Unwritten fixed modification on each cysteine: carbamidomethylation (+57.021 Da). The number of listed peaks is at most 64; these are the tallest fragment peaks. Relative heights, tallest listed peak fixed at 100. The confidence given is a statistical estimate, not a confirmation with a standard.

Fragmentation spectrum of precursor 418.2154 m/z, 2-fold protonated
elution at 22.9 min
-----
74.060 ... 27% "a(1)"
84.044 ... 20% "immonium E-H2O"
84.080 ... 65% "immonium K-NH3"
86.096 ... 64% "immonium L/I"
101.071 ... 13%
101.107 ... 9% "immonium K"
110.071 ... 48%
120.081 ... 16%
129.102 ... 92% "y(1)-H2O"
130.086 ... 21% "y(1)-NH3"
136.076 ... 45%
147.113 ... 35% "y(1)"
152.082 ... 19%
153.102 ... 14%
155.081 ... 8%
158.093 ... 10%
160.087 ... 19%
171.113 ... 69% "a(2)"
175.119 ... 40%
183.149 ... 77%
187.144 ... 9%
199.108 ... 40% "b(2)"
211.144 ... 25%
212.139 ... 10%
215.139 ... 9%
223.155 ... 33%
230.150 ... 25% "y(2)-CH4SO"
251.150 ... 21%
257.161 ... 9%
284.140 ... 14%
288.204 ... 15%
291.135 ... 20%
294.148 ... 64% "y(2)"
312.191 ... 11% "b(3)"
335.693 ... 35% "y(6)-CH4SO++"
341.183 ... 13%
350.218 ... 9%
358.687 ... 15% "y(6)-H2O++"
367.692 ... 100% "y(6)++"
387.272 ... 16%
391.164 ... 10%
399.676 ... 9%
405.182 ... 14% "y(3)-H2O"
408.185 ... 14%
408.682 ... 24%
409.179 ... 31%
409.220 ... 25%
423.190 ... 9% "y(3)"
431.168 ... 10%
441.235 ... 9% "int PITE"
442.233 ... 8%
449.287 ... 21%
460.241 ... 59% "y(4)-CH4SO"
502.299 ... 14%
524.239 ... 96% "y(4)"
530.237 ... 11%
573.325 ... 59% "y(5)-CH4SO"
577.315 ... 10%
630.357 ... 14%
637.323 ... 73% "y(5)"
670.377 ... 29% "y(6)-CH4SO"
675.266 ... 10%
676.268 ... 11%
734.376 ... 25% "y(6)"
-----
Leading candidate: TPITEM[+15.9949]K, 99%
Modifications: oxidation on M6 | Monoisotopic mass: 834.4157 Da | Precursor mass error: +0.6 ppm | Explained intensity: 59% | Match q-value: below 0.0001 | Measured neutral mass: 834.416 Da | Residues whose order the peaks leave open: none

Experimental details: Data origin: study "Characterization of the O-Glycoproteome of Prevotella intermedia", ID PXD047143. Biological source: Prevotella intermedia ATCC 25611 = DSM 20706. Sample conditions: strain: ATCC 25611. The digesting enzyme was trypsin. The spectra were recorded on Orbitrap Fusion Lumos.